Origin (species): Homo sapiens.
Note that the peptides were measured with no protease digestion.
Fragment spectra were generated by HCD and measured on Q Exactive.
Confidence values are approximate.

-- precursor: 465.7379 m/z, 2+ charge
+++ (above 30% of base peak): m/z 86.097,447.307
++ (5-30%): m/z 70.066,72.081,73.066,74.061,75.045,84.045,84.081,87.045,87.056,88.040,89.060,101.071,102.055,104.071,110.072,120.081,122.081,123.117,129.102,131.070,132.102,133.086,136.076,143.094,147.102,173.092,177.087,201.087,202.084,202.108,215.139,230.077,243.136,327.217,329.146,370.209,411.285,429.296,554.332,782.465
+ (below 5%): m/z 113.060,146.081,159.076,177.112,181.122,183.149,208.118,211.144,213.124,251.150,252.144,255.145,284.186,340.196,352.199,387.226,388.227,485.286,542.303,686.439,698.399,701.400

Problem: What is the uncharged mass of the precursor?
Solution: M = (m/z − 1.00728) × 2 = 929.461 Da.

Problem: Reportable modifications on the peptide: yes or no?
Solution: No modifications to list.

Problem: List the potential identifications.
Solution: NDFAIHTL
Probability: 0.90

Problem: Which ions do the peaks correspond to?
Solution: 132.102 is y1 +L, 370.209 is y3 +HT, 554.332 is y5 +AI, 701.400 is y6 +F, 230.077 is b2 +ND, 215.139 is y2-H2O, 352.199 is y3-H2O, 87.056 is a1, 202.084 is a2, 74.061 is imm. T, 86.097 is imm. L/I, 88.040 is imm. D, 110.072 is imm. H, 120.081 is imm. F

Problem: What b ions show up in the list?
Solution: b2.

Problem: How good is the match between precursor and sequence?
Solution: m/z calculated: 465.7376. Resulting error: +0.6 ppm.

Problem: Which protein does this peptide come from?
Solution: T-cell immunomodulatory protein (ITFG1, Q8TB96), residues 422 to 429.